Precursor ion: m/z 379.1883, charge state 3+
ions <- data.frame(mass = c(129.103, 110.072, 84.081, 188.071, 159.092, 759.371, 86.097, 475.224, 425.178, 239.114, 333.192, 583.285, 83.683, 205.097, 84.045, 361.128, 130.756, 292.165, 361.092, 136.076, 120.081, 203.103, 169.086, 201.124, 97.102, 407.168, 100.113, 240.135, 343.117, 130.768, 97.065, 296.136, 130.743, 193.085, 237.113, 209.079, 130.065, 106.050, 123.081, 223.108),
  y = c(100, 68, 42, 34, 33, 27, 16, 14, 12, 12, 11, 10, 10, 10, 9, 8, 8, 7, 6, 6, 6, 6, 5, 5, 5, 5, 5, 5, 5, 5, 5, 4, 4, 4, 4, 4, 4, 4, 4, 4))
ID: HTGEKSYKW (prob. 99%)
Theoretical neutral mass: 1134.5458 Da
Intensity explained: 42%
Bonds covered: 6 of 8
Taxon: Homo sapiens
Precursor neutral mass: 1134.543 Da
Ions assigned: y(1) = 205.10, y(2) = 333.19, y(4) = 583.29, b(2) = 239.11, b(3) = 296.14, b(4) = 425.18, b(4)-H2O = 407.17, imm. E-H2O = 84.05, imm. K-NH3 = 84.08, imm. H = 110.07, imm. Y = 136.08, imm. W = 159.09

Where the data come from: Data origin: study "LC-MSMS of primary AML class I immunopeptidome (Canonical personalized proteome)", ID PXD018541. Sample organism: Homo sapiens. Experimental condition: material: leukemic blasts; clinical group: acute myeloid leukemia; extract: MHC class I peptides. No protease was used to prepare these peptides. For these measurements the instrument was Q Exactive HF.